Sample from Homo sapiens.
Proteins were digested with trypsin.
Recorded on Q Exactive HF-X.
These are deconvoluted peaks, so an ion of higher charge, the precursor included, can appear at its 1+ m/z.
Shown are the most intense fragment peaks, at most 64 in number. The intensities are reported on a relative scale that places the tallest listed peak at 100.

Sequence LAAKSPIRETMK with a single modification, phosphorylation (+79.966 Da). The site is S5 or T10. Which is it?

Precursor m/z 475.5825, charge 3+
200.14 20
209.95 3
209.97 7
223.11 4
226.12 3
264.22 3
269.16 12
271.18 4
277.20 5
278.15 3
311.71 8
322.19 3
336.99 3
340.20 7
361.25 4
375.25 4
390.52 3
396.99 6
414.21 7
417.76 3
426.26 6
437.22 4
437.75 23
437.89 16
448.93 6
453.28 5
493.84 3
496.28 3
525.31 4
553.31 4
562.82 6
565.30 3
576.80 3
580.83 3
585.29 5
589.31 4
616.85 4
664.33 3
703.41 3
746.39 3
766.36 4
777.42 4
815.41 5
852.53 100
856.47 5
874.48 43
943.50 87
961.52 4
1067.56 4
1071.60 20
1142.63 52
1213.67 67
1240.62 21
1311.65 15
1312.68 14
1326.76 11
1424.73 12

The answer is S5, corresponding to LAAKS(+79.97)PIRETMK. ion(s): y7^2+ at 437.75, y6 at 777.42 and y7 at 874.48 | fits: S5 | does not fit: T10.

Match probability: 0.99
Ion assignments: internal-AK (200.14), internal-AAK (271.18), y2 (278.15), y10^3+ (414.21), y7^2+ (437.75), y11^3+ (437.89), b5-H3PO4 (453.28), b10-H3PO4^2+ (525.31), b10-H2O^2+ (565.30), y9^2+ (585.29), y5 (664.33), y6 (777.42), y7-H2O (856.47), y7 (874.48), y8-H3PO4 (943.50), y9-H3PO4 (1071.60), y10-H3PO4 (1142.63), y11-H3PO4 (1213.67), y10 (1240.62), y11 (1311.65), prec (1424.73)